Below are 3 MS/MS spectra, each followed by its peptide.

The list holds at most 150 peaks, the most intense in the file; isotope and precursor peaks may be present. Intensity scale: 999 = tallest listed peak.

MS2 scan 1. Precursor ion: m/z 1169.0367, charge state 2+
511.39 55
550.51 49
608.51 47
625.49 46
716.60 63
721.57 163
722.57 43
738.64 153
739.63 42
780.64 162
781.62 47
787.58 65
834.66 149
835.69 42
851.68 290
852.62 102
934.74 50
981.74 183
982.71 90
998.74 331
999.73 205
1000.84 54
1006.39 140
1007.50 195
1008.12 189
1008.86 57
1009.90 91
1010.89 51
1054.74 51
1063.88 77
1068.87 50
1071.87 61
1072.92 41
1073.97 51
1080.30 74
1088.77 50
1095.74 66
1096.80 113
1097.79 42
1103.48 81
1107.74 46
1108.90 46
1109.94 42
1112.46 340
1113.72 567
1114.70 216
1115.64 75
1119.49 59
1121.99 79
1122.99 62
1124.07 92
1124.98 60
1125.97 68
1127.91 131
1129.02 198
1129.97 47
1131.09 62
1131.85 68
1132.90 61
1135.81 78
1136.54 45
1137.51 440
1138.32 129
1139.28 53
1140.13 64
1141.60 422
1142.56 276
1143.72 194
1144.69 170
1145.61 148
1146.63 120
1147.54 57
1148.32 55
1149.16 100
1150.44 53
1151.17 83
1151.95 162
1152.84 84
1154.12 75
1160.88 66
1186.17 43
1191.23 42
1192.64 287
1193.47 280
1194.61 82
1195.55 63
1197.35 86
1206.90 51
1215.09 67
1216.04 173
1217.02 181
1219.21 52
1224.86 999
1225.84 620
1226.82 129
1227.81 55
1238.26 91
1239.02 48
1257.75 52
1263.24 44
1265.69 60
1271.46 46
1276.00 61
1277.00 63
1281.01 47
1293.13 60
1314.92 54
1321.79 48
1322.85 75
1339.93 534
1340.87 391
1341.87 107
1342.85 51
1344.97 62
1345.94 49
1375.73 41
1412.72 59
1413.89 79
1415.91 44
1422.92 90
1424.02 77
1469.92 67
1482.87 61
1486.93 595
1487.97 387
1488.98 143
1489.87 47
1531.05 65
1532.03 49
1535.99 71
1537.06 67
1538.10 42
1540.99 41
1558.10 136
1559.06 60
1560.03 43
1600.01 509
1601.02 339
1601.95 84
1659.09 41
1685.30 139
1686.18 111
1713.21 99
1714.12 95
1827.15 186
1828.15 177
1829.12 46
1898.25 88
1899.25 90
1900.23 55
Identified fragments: 550.51 [y4] | 608.51 [b6-NH3] | 625.49 [b6] | 721.57 [b7-NH3] | 722.57 [b7-NH3 isotope] | 738.64 [b7] | 739.63 [b7 isotope] | 780.64 [y6] | 781.62 [y6 isotope] | 834.66 [b8-NH3 or y7-NH3] | 851.68 [y7 or b8] | 981.74 [b9-NH3 or y8-NH3] | 998.74 [y8 or b9] | 1006.39 [y17++] | 1095.74 [b10-H2O] | 1096.80 [b10-NH3] | 1097.79 [b10-NH3 isotope] | 1103.48 [y19-H2O++] | 1112.46 [y19++] | 1113.72 [b10] | 1114.70 [b10 isotope] | 1127.91 [y9] | 1206.90 [y10-H2O] | 1224.86 [y10] | 1225.84 [y10 isotope] | 1339.93 [y11 or b12] | 1486.93 [y12] | 1487.97 [y12 isotope] | 1540.99 [b14-NH3] | 1558.10 [b14] | 1559.06 [b14 isotope] | 1600.01 [y13] | 1601.02 [y13 isotope] | 1659.09 [b15] | 1713.21 [y14] | 1714.12 [y14 isotope] | 1827.15 [y15] | 1828.15 [y15 isotope] | 1898.25 [y16] | 1899.25 [y16 isotope]
Rank 1: NPDLANLLM[Oxidation]DPEFATEM[Oxidation]VER (confidence 99%)
Protein match: 6-phosphogluconate dehydrogenase, decarboxylating (SELMODRAFT_168478, D8R545); Organism: Selaginella moellendorffii; Observed mass: 2336.059 Da

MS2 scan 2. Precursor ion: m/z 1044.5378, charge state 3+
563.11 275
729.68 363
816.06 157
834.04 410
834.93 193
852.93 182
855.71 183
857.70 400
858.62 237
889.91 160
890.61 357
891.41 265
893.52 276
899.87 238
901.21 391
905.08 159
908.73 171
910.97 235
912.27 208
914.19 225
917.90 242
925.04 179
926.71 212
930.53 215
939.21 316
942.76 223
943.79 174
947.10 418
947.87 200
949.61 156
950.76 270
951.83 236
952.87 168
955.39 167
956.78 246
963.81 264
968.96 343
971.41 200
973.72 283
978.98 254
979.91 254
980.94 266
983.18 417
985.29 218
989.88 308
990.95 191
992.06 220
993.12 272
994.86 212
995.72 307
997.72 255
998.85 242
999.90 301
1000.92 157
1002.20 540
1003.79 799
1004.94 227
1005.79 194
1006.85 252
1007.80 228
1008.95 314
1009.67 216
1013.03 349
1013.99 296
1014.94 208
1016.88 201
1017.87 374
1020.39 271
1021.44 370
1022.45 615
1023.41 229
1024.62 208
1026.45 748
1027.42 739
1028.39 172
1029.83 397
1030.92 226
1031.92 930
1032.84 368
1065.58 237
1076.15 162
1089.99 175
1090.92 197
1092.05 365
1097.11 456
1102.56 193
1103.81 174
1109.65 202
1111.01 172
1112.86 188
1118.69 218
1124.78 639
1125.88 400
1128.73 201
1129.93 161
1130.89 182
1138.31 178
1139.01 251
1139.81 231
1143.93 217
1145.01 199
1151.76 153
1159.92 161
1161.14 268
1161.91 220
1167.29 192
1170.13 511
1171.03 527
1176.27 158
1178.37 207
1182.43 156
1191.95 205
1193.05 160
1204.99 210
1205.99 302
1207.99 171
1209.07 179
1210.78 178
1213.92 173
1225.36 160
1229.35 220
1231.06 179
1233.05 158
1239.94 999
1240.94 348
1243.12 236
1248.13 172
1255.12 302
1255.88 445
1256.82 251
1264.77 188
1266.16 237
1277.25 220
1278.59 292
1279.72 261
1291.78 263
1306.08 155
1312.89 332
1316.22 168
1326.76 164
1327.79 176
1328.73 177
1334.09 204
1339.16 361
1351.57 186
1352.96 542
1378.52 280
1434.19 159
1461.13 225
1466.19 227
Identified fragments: 729.68 [y7] | 834.04 [b15++] | 857.70 [y8] | 858.62 [y8 isotope] | 890.61 [b16++] | 910.97 [y17++] | 926.71 [b8] | 939.21 [y18++] | 947.10 [b17++] | 956.78 [y9] | 995.72 [y19++ or b18-H2O++] | 1124.78 [y11] | 1125.88 [y11 isotope] | 1138.31 [b21++] | 1205.99 [y23++] | 1231.06 [b23++] | 1239.94 [y12] | 1240.94 [y12 isotope] | 1255.88 [b11] | 1256.82 [b11 isotope] | 1312.89 [b12] | 1352.96 [y13]
Rank 1: QM[Oxidation]VTVFGM[Oxidation]SEIGPWALIDPAVQGGDVILR (confidence 98%)
Observed mass: 3130.592 Da

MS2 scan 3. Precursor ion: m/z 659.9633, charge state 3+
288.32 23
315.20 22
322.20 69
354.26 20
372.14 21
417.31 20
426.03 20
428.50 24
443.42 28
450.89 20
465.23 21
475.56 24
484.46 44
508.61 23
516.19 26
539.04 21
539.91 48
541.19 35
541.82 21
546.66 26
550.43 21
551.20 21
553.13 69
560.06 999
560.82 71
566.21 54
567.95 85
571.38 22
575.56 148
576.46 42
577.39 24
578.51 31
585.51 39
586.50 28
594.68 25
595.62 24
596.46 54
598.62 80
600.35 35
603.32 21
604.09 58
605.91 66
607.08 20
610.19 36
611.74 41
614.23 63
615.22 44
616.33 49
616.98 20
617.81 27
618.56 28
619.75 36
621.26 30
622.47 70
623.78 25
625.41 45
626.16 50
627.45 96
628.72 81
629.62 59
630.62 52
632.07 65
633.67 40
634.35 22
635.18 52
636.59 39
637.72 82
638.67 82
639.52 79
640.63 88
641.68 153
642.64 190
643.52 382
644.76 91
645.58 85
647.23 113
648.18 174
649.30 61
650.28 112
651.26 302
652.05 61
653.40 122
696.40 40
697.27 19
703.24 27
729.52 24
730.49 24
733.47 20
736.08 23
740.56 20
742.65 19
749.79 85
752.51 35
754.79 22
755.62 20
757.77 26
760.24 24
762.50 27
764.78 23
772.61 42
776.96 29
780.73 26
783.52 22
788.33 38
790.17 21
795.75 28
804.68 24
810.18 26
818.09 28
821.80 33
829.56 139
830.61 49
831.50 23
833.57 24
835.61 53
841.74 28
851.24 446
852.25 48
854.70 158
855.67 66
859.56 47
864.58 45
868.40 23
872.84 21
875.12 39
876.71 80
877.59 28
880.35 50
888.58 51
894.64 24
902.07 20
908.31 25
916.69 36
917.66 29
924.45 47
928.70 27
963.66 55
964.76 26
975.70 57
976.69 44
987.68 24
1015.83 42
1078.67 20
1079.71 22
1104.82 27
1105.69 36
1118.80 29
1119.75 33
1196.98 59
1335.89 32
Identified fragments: 575.56 [b11++] | 643.52 [y6] | 829.56 [y8] | 830.61 [y8 isotope]
Rank 1: KSDGDTEMVDAGEPAAQEK (confidence 99%)
Protein match: DEK C-terminal domain-containing protein (SELMODRAFT_438416, D8QXW2); Organism: Selaginella moellendorffii; Observed mass: 1976.868 Da

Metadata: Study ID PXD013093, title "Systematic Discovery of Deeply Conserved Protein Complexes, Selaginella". The specimen is from Selaginella moellendorffii. Native extract in Tris/NaCl/NP40 buffer; SEC or triple-column ion exchange (PolyWax, PolyWax, PolyCAT) HPLC fractionation; SP3 or ultrafiltration buffer exchange, reduction/alkylation, trypsin digest, C18 desalting; 75 min data-dependent LC-MS/MS on Orbitrap Fusion/Lumos. The sample: run type: fraction series; material: green tissue; extract: native protein extract, size exclusion chromatography; fraction: SEC fraction 20. The protease here was trypsin. The mass spectrometer used for acquisition was Orbitrap Fusion Lumos. Low-resolution MS/MS; allow 0.5 m/z on fragment masses.